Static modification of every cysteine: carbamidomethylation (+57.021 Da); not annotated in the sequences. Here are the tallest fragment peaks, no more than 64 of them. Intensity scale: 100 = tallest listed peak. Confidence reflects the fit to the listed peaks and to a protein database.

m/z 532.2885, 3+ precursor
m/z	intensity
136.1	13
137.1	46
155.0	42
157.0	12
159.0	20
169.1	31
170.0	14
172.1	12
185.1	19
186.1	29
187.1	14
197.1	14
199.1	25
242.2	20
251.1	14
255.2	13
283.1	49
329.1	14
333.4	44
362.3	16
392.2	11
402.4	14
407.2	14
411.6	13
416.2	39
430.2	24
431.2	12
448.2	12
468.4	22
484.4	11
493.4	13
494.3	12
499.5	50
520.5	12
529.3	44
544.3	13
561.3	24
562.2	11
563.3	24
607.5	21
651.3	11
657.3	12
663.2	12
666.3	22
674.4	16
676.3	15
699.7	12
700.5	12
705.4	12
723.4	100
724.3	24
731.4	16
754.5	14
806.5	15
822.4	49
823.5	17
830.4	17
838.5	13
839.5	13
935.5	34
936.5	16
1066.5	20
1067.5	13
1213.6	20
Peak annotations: y1 +K(+8.01) 155.0; y2 +S 242.2; y3 +S 329.1; y4 +S 416.2; y5 +L 529.3; y6 +H 666.3; y7 +G 723.4; y7²⁺ 362.3; y8 +V 822.4; y8²⁺ 411.6; y9 +L 935.5; y9²⁺ 468.4; y11 +FM 1213.6; y11²⁺ 607.5; y12³⁺ +Q 448.2; y13²⁺ +G 699.7; y14³⁺ +P 499.5; b2 +VP 197.1; y1-H2O 137.1; y7-H2O 705.4; a2 169.1; y10 or b10 1066.5; y7 M+1 724.3; y8 M+1 823.5; y9 M+1 936.5
Putative peptide: VPGQFMLVGHLSSSK(+8.01)
Confidence: very strong
Modifications: a heavy SILAC label on K15; Calculated monoisotopic mass: 1593.8428 Da

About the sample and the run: The sample analysed here came from Homo sapiens. Which instrument? Orbitrap Fusion. Fragments were measured at unit resolution, so match them within 0.5 m/z.